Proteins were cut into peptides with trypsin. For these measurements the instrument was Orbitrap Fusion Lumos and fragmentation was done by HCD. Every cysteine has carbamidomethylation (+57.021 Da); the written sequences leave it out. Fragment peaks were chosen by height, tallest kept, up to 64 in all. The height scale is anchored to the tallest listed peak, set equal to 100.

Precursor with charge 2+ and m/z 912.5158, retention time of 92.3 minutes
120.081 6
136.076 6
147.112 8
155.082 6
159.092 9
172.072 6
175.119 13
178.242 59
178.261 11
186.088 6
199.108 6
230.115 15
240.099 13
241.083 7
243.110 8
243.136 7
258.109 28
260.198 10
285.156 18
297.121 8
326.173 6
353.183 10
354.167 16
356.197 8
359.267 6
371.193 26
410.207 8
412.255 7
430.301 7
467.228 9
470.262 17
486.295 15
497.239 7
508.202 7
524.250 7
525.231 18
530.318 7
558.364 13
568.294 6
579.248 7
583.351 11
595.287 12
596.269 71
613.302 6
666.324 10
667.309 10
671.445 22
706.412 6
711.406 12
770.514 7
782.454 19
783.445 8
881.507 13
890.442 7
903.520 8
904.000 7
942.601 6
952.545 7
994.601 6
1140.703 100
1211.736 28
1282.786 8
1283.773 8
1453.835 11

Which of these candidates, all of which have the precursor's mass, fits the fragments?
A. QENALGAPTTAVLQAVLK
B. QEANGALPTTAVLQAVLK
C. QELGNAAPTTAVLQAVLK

The answer is C, QELGNAAPTTAVLQAVLK. Ion matches (b and y): 12 for A, 10 for B and 15 for C.

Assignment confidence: high, 99%
Peak annotations: 1140.703 -> y11, 596.269 -> b6-NH3, 258.109 -> b2, 1211.736 -> y12, 371.193 -> b3, 671.445 -> y6, 285.156 -> int LGN, 525.231 -> b5-NH3, 470.262 -> int PTTAV, 354.167 -> b3-NH3, 230.115 -> a2, 240.099 -> b2-H2O, 558.364 -> y5, 595.287 -> b6-H2O, 583.351 -> int PTTAVL, 1453.835 -> y15, 353.183 -> b3-H2O, 667.309 -> b7-NH3, 666.324 -> b7-H2O, 260.198 -> y2, 147.112 -> y1, 410.207 -> b4-H2O, 356.197 -> int LGNA, 903.520 -> p-H2O^2, 1282.786 -> y13, 243.110 -> int GNA, 430.301 -> y4, 243.136 -> int EL, 241.083 -> b2-NH3, 524.250 -> b5-H2O, 904.000 -> p-NH3^2, 412.255 -> int AVLQ, 770.514 -> y7, 613.302 -> b6, 172.072 -> int GN, 359.267 -> y3, 186.088 -> int NA, 199.108 -> int PT, 942.601 -> y9